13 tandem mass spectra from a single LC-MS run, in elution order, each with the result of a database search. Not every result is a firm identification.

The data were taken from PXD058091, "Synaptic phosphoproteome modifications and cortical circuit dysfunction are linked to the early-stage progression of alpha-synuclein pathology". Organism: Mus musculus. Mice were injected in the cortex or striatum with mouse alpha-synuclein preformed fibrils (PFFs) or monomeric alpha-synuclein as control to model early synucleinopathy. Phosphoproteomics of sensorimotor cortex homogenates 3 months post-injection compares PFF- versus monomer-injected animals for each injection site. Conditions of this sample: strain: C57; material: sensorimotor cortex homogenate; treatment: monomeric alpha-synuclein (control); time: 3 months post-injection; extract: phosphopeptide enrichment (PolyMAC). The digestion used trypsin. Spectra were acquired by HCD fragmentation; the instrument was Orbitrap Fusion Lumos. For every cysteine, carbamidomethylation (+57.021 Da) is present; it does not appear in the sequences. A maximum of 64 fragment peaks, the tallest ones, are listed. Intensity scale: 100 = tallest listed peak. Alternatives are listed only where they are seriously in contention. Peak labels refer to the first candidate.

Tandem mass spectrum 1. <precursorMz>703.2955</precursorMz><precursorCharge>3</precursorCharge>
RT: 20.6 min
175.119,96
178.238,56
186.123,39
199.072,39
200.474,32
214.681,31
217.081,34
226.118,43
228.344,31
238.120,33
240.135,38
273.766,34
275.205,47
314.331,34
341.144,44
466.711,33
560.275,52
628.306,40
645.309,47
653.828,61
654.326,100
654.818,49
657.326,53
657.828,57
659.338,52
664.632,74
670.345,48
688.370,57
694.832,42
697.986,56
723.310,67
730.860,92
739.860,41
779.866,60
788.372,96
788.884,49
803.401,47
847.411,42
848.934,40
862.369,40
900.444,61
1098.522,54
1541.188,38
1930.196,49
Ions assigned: y1 (175.119); b2-H2O (199.072); b2 (217.081); y4 (560.275); y11-H3PO4²⁺ (657.326); y11-H3PO4²⁺ isotope (657.828); y5 (688.370); y12-H3PO4²⁺ (730.860); y13-H3PO4²⁺ (788.372); y6 (803.401); y7 (900.444); y9-H3PO4 (1098.522)
Potential peptides:
1. ESSMDFSKES[Phospho]PDKQQER (95%)
PTMs: phosphorylation on S10; Bond coverage: 6 of 16; Protein match: Unconventional myosin-IXa (Myo9a, Q8C170)

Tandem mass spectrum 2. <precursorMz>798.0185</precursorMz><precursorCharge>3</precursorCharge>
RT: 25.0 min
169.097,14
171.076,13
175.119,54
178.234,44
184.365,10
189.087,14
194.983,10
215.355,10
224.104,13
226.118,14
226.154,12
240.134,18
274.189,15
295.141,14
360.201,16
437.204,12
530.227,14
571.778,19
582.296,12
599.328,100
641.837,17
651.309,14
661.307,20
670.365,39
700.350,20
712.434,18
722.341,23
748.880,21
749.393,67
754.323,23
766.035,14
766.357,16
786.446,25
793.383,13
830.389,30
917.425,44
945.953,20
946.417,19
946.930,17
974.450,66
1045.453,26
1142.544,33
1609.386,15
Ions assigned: PA internal (169.097); b2-H2O (171.076); y1 (175.119); b2 (189.087); GPA internal (226.118); PAA internal (240.134); y4 (360.201); y13²⁺ (571.778); y7-NH3 (582.296); y7 (599.328); b8-H3PO4 (651.309); y8 (670.365); b9-H3PO4 (722.341); b10-H3PO4 (793.383); y9 (830.389); y10 (917.425); y23-H2O²⁺ (945.953); y11 (974.450); y13 (1142.544)
Potential peptides:
1. STAGS[Phospho]PPAAAGSGTGPAGSCAPAAGAGR (65%)
2. STAGSPPAAAGS[Phospho]GTGPAGSCAPAAGAGR (15%)
3. STAGSPPAAAGSGT[Phospho]GPAGSCAPAAGAGR (5%)
4. anything else (15%)
The peaks do not settle the modification site.
Protein match: Glucocorticoid-induced transcript 1 protein (Glcci1, Q8K3I9)

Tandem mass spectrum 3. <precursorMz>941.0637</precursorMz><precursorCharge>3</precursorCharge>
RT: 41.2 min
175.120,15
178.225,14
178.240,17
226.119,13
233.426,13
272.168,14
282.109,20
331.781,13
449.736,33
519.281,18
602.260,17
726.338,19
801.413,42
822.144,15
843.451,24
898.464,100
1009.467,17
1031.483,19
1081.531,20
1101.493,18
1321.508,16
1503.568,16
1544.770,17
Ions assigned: y1 (175.120); y8²⁺ (449.736); y7 (801.413); y8 (898.464)
Potential peptides:
1. SSPSSSLS[Phospho]PGSGGTDSDSSYPPTPTTER (15%)
2. SS[Phospho]PSSSLSPGSGGTDSDSSYPPTPTTER (15%)
3. anything else (70%)
The peaks do not settle the modification site.

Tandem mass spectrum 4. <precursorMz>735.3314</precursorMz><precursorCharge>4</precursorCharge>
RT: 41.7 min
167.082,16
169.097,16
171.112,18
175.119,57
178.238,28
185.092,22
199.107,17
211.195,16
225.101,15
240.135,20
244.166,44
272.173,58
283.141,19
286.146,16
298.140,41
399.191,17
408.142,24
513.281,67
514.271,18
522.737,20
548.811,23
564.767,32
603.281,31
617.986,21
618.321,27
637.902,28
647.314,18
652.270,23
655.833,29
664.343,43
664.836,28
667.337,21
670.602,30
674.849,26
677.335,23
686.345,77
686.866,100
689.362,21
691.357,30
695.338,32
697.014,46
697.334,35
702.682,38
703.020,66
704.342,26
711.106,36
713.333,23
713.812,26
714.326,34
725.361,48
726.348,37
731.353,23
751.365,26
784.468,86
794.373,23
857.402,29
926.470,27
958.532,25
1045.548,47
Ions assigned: a2 (171.112); y1 (175.119); b2 (199.107); y2 (272.173); PGQ internal (283.141); EAP internal (298.140); y5 (513.281); y12-H3PO4²⁺ (603.281); y12²⁺ (652.270); y7 (725.361); b14²⁺ (726.348); y8-H3PO4 (794.373); b8 (857.402)
Potential peptides:
1. TPSKDQEAPSPEALPSPGQES[Phospho]PDGPSPR (85%)
2. anything else (15%)
PTMs: phosphorylation on S21; Bond coverage: 8 of 27; Protein match: Striated muscle-specific serine/threonine-protein kinase (Speg, Q62407)

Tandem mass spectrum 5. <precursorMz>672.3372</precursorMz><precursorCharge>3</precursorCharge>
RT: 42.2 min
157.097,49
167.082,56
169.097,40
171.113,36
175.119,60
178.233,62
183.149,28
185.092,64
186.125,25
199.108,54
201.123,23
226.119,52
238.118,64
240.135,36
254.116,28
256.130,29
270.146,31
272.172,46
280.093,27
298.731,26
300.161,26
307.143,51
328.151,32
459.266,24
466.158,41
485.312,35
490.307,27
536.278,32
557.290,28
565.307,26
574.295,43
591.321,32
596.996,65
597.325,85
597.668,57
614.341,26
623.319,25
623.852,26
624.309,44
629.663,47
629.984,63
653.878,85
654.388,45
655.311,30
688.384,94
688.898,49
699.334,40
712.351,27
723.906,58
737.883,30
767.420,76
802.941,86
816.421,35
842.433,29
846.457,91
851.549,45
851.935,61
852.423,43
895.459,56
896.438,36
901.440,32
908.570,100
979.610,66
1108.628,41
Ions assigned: b3 (226.119); APS-H2O internal (238.118); APS internal (256.130); PTE internal (328.151); y4 (485.312); y9²⁺ (490.307); y12²⁺ (653.878); y13-H3PO4²⁺ (688.384); y14-H3PO4²⁺ (723.906); y15-H3PO4²⁺ (767.420); y16-H3PO4²⁺ (802.941); y15²⁺ (816.421); y17-H3PO4²⁺ (846.457); y7 (851.549); y16²⁺ (851.935); y17²⁺ (895.459); y8 (908.570); y9 (979.610)
Potential peptides:
1. GAPSASAS[Phospho]PTEAGPLRPQIK (99%)
PTMs: phosphorylation on S8; Bond coverage: 8 of 19; Protein match: Transcription factor SOX-8 (Sox8, Q04886)

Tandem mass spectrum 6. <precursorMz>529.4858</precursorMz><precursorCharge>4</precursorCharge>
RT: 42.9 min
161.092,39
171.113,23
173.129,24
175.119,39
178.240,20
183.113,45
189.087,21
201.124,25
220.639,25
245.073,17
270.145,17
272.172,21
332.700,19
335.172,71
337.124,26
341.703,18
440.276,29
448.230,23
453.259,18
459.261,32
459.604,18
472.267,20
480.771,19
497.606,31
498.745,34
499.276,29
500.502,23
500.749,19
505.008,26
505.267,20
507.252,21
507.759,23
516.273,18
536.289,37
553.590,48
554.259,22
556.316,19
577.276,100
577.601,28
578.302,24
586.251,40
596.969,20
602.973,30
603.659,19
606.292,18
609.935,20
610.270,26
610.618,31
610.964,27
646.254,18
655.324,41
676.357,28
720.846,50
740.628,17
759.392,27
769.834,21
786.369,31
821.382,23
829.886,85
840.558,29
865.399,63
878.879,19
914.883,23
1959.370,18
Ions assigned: a2 (161.092); y1 (175.119); b2 (189.087); b3-H2O (270.145); y3 (448.230); b6 (577.276); y13³⁺ (586.251); y14³⁺ (609.935); y14³⁺ isotope (610.270); y10-H3PO4²⁺ (655.324); y5 (676.357); b13-H3PO4²⁺ (720.846); y6-H3PO4 (759.392); b13²⁺ (769.834); y12-H3PO4²⁺ (786.369); y13-H3PO4²⁺ (829.886); y14-H3PO4²⁺ (865.399); y13²⁺ (878.879)
Potential peptides:
1. STVASMMHRQET[Phospho]VECLR (99%)
PTMs: phosphorylation on T12; Bond coverage: 8 of 16; Protein match: Calcium/calmodulin-dependent protein kinase type II subunit gamma (Camk2g, Q923T9)

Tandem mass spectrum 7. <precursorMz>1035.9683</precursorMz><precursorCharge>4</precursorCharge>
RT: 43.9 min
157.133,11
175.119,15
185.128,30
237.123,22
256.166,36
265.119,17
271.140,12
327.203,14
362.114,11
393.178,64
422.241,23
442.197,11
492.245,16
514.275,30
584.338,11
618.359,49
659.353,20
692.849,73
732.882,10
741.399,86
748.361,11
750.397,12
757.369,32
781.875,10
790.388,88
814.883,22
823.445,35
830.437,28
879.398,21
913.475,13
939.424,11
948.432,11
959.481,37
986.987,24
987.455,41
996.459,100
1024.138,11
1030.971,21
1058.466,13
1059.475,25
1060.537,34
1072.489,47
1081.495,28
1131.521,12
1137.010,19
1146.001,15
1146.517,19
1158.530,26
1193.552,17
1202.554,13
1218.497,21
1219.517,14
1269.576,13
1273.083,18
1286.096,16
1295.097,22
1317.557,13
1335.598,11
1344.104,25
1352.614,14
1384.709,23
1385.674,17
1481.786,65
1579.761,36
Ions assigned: a2 (157.133); y1 (175.119); b2 (185.128); b3 (256.166); AAQ internal (271.140); b4 (327.203); PTQD internal (442.197); y6 (618.359); y13²⁺ (692.849); b8 (741.399); y14-H2O²⁺ (748.361); y14²⁺ (757.369); y15²⁺ (814.883); y8 (830.437); y16²⁺ (879.398); y17-NH3²⁺ (939.424); y9 (959.481); y18-H2O²⁺ (987.455); y18²⁺ (996.459); y19-H3PO4²⁺ (1030.971); y20-H3PO4²⁺ (1081.495); y11 (1131.521); y21-H3PO4²⁺ (1146.001); y22-H3PO4²⁺ (1202.554); y25-H3PO4²⁺ (1295.097); y25²⁺ (1344.104); y26-H3PO4²⁺ (1352.614)
Potential peptides:
1. LAAAQGQTSQGPTQDGGALETS[Phospho]PHEDEPRGDEPDVASVSR (98%)
PTMs: phosphorylation on S22; Bond coverage: 15 of 39; Protein match: Elongation factor-like GTPase 1 (Efl1, Q8C0D5)

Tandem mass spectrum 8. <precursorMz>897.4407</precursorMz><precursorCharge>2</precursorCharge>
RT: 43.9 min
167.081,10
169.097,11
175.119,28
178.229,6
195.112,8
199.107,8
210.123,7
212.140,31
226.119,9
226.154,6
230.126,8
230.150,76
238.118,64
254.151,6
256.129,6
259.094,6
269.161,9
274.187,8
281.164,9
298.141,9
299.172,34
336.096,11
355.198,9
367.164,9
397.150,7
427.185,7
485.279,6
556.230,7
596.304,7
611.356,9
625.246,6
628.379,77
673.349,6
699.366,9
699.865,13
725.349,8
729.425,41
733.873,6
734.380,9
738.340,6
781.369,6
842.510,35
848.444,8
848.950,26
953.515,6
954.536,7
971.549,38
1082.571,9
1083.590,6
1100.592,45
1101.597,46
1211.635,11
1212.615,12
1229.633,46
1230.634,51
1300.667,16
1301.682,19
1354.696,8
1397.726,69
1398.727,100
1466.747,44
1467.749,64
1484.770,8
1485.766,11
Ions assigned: PA internal (169.097); y1 (175.119); TP internal (199.107); b2-H2O (212.140); b2 (230.150); PSA-H2O internal (238.118); PSA internal (256.129); EE internal (259.094); y2 (274.187); PAE internal (298.141); b3-H3PO4 (299.172); S[Phospho]PA internal (336.096); PSAV internal (355.198); b3 (397.150); PAEE internal (427.185); b6-H3PO4 (596.304); y6-NH3 (611.356); y6 (628.379); y13²⁺ (699.366); y13²⁺ isotope (699.865); b7-H3PO4 (725.349); y7 (729.425); y14-H3PO4²⁺ (733.873); y14-H3PO4²⁺ isotope (734.380); y8 (842.510); parent-H3PO4²⁺ (848.444); y9 (971.549); y10 (1100.592); y10 isotope (1101.597); y11-H2O (1211.635); y11-NH3 (1212.615); y11 (1229.633); y11 isotope (1230.634); y12 (1300.667); y13 (1397.726); y13 isotope (1398.727); y14-H3PO4 (1466.747); y14-H3PO4 isotope (1467.749)
Potential peptides:
1. TKS[Phospho]PAEEELTPSAVVR (99%)
PTMs: phosphorylation on S3; Bond coverage: 11 of 15; Protein match: Pleckstrin homology domain-containing family A member 6 (Plekha6, Q7TQG1)

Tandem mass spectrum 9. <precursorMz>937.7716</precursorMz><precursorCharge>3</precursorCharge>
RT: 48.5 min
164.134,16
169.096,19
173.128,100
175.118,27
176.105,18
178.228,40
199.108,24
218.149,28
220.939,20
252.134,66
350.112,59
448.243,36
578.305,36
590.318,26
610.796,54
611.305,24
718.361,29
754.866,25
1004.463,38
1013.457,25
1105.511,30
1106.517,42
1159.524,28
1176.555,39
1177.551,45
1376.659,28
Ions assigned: PA internal (169.096); a2 (173.128); y2 (218.149); PAT[Phospho] internal (350.112); y4 (448.243); y6 (590.318); y7 (718.361); y10 (1004.463); y11 (1105.511); y12-NH3 (1159.524); y12 (1176.555); y12 isotope (1177.551); y14 (1376.659)
Potential peptides:
1. TVPAT[Phospho]PPRTGS[Phospho]PLTVATGNDQAATEAK (50%)
2. T[Phospho]VPATPPRTGS[Phospho]PLTVATGNDQAATEAK (15%)
3. TVPATPPRT[Phospho]GS[Phospho]PLTVATGNDQAATEAK (10%)
4. T[Phospho]VPAT[Phospho]PPRTGSPLTVATGNDQAATEAK (10%)
5. anything else (15%)
The peaks do not settle the modification site.
Protein match: SH3-containing GRB2-like protein 3-interacting protein 1 (Sgip1, Q8VD37)

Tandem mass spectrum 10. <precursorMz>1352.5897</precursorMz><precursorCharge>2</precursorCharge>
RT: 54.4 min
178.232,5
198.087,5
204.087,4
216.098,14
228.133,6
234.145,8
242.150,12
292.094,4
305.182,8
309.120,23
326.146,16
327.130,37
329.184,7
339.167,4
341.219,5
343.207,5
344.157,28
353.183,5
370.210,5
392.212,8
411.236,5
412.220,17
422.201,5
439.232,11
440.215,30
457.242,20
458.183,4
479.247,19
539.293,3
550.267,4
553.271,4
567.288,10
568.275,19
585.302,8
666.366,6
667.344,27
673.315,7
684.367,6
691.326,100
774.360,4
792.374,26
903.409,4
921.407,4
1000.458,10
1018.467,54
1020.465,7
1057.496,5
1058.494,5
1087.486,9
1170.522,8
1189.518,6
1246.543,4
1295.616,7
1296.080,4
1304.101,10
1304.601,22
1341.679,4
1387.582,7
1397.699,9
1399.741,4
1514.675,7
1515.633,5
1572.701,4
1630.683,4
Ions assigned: SQ-H2O internal (198.087); SQ internal (216.098); QV internal (228.133); y2 (234.145); QI internal (242.150); y3 (305.182); b3-H2O (309.120); b3 (327.130); SQI internal (329.184); IQV internal (341.219); QIQ internal (370.210); y4 (392.212); a4 (412.220); b4-H2O (422.201); b4 (440.215); SQIQ internal (457.242); y5 (479.247); b5-H2O (550.267); b5 (568.275); b6 (667.344); y7-H2O (673.315); y7 (691.326); y8-H2O (774.360); y8 (792.374); y9-H2O (903.409); y22²⁺ (1189.518)
Potential peptides:
1. [Gln->pyro-Glu]-QSQIQVFEDGADTTS[Phospho]LETPDSSASK (40%)
2. [Gln->pyro-Glu]-QSQIQVFEDGADT[Phospho]TSLETPDSSASK (25%)
3. [Gln->pyro-Glu]-QSQIQVFEDGADTT[Phospho]SLETPDSSASK (25%)
The peaks do not settle the modification site.
Protein match: Dynactin subunit 1 (Dctn1, Q6NZM3)

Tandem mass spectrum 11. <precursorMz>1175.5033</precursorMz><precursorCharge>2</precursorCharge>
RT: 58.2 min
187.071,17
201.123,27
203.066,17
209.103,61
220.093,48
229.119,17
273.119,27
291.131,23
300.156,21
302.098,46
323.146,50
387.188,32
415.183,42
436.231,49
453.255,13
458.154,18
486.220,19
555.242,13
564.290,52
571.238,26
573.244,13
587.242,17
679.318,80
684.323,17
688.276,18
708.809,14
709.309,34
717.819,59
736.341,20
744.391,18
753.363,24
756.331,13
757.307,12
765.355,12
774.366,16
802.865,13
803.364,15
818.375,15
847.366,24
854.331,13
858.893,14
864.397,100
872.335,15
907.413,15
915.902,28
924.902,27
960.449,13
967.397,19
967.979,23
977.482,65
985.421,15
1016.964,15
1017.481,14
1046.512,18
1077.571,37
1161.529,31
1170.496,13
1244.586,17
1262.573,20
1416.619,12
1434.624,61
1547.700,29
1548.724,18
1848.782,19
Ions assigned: GE internal (187.071); DL-CO internal (201.123); y2-NH3 (203.066); b2 (209.103); y2 (220.093); DL internal (229.119); y3-H2O (273.119); y3 (291.131); LGE internal (300.156); GED internal (302.098); b3 (323.146); y4-NH3 (387.188); DLGE internal (415.183); b4 (436.231); b5 (564.290); b6 (679.318); y7-NH3 (688.276); b14-H3PO4²⁺ (717.819); b7 (736.341); b15-H3PO4²⁺ (774.366); b16-H3PO4²⁺ (802.865); b16-H3PO4²⁺ isotope (803.364); b8-NH3 (847.366); b8 (864.397); b18-H3PO4²⁺ (924.902); b9-NH3 (960.449); b9 (977.482); b20-H3PO4²⁺ (1016.964); b10-H3PO4 (1046.512); b11-H3PO4 (1161.529); b12-H3PO4 (1262.573); b14-H3PO4 (1434.624); b15-H3PO4 (1547.700)
Potential peptides:
1. AHNLQDGQLS[Phospho]DTGDLGEDIASN (75%)
2. AHNLQDGQLSDT[Phospho]GDLGEDIASN (25%)
The peaks do not settle the modification site.
Protein match: Kinesin-like protein KIF21A (Kif21a, Q9QXL2)

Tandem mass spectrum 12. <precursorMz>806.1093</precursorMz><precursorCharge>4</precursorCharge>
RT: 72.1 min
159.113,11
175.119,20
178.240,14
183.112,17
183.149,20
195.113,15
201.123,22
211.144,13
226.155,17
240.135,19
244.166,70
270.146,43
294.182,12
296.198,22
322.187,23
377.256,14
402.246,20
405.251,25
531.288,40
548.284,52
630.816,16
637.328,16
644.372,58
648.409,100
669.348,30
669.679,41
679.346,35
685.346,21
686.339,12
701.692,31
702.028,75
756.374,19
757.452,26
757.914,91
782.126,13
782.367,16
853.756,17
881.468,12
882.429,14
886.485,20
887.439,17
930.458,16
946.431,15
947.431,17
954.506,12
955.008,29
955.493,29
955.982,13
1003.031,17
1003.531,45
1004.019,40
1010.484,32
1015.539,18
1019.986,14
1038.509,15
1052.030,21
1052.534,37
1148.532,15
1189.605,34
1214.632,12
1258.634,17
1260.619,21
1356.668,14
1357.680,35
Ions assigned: y1 (175.119); y3 (402.246); y4 (531.288); y5 (644.372); y6 (757.452); y8 (1015.539); y10 (1214.632)
Potential peptides:
1. S[Phospho]VVNS[Phospho]PHHSTQSDTCPLAQEEILEINR (35%)
2. SVVNS[Phospho]PHHS[Phospho]TQSDTCPLAQEEILEINR (10%)
3. SVVNS[Phospho]PHHSTQS[Phospho]DTCPLAQEEILEINR (10%)
4. SVVNS[Phospho]PHHSTQSDT[Phospho]CPLAQEEILEINR (5%)
5. anything else (40%)
The peaks do not settle the modification site.

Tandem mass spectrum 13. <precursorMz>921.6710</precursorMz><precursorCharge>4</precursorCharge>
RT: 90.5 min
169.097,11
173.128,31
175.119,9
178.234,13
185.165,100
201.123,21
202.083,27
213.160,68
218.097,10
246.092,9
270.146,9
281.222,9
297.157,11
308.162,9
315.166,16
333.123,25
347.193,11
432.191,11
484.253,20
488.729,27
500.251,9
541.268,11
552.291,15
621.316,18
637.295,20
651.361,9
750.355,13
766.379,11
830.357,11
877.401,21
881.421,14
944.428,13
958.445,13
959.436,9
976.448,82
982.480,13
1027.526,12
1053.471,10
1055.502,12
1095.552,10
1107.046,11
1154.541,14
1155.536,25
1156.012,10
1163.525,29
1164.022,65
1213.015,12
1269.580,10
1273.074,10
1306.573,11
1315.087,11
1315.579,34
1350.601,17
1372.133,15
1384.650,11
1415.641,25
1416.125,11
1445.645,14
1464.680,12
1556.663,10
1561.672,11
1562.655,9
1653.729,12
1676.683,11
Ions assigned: a2 (185.165); b2 (213.160); LSN-H2O internal (297.157); LSN internal (315.166); SNM internal (333.123); y3 (347.193); SNMV internal (432.191); y4 (484.253); y8²⁺ (488.729); PFGHL internal (552.291); y5 (621.316); y11-H3PO4²⁺ (637.295); PFGHLV internal (651.361); y6 (750.355); y17-H3PO4²⁺ (944.428); y8-H2O (958.445); y8 (976.448); y21-H3PO4²⁺ (1163.525); y21-H3PO4²⁺ isotope (1164.022); y24-H3PO4²⁺ (1315.087); y24-H3PO4²⁺ isotope (1315.579); y13-H3PO4 (1445.645); y27-H3PO4²⁺ (1464.680)
Potential peptides:
1. VILSNMVSISSEPFGHLVDDGDIS[Phospho]DPEEHHAEK (90%)
PTMs: phosphorylation on S24; Bond coverage: 6 of 32; Protein match: EARP and GARP complex-interacting protein 1 (Eipr1, Q8K0G5)